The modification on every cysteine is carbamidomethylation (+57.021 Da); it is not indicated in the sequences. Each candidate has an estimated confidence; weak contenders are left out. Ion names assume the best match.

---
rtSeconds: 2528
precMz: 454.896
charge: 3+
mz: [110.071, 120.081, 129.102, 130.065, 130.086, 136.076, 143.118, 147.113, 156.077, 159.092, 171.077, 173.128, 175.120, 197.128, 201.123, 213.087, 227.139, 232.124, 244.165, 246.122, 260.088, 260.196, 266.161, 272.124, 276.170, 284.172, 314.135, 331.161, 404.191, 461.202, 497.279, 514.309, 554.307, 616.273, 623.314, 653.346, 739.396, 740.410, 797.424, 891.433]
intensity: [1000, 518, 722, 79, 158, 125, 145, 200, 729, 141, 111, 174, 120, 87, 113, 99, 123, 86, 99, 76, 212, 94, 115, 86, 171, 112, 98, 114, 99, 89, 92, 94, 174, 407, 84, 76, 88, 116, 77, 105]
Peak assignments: 156.08 (y1); 404.19 (y3); 616.27 (y5); 891.43 (y7); 201.12 (b2); 173.13 (a2); 213.09 (int. PD); 260.09 (int. SDG); 272.12 (int. DGV); 276.17 (int. FK); 314.14 (int. PDT); 461.20 (int. PDTF); 110.07 (H immonium); 120.08 (F immonium)
First choice: LSDGVFKPDTFH
ID confidence: 70%
Could also be: n/a
Measured neutral mass: 1361.666 Da

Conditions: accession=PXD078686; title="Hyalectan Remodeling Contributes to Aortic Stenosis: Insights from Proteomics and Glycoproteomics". The sample analysed here came from Homo sapiens. The sample: material: aortic valve leaflet; extract: 4 M guanidine hydrochloride extract (core matrisome), deglycosylated. Proteins were digested with trypsin. For these measurements the instrument was Q Exactive HF and fragmentation was done by HCD.